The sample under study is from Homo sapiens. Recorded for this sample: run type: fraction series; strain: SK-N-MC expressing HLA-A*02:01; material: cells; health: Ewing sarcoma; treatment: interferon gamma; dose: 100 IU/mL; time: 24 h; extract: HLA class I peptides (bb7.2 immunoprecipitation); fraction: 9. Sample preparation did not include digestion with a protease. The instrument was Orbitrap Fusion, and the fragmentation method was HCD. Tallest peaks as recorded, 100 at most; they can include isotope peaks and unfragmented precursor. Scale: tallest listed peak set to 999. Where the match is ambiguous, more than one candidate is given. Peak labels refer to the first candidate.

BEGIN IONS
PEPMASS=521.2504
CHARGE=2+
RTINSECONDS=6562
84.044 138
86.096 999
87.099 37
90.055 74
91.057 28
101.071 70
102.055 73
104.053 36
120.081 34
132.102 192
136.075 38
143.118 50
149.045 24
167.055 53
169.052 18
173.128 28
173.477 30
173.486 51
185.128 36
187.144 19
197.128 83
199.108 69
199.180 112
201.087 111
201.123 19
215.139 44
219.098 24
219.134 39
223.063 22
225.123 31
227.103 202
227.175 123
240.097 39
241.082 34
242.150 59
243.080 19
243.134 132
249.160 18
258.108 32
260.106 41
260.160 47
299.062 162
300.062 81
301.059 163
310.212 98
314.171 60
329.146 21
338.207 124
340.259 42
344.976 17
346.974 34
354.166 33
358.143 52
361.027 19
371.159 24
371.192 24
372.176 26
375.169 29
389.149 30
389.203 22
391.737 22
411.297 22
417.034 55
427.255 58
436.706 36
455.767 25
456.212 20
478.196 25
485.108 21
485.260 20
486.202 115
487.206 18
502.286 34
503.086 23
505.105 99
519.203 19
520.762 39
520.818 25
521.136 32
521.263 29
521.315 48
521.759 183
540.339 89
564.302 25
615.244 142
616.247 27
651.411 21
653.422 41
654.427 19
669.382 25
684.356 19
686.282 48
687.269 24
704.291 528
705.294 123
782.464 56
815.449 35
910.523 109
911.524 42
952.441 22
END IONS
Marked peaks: y1+ = 90.055, y2+ = 219.098, y4+ = 478.196, y6+ = 704.291, b2+ = 225.123, b3+ = 338.207, b5+ = 564.302, b8+ = 952.441, y2-H2O+ = 201.087, y3-H2O+ = 329.146, y6-H2O+ = 686.282, y6-NH3+ = 687.269, a1+ = 84.044, a2+ = 197.128, a3+ = 310.212, internal PEM = 358.143, internal EMQ = 389.149, internal PEMQ = 486.202, internal PEMQE = 615.244, imm. L/I = 86.096, imm. Q = 101.071, imm. E = 102.055, imm. M = 104.053, imm. L/I isotope = 87.099, internal PEMQ isotope = 487.206, internal PEMQE isotope = 616.247, y6+ isotope = 705.294
Possible peptides:
* (pyro)-QLIPEMQEA | very high, 99%
Modifications: cyclisation to pyroglutamate on the N-terminus | Elemental formula: C45H72N10O16S | Calculated monoisotopic mass: 1040.4848 Da | Share of listed intensity explained: 46% | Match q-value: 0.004 | From protein: DNA replication licensing factor MCM4 (MCM4, P33991) | Neutral mass: 1040.486 Da | Residues whose order the peaks leave open: Q1-L2, P4-E5, M6-Q7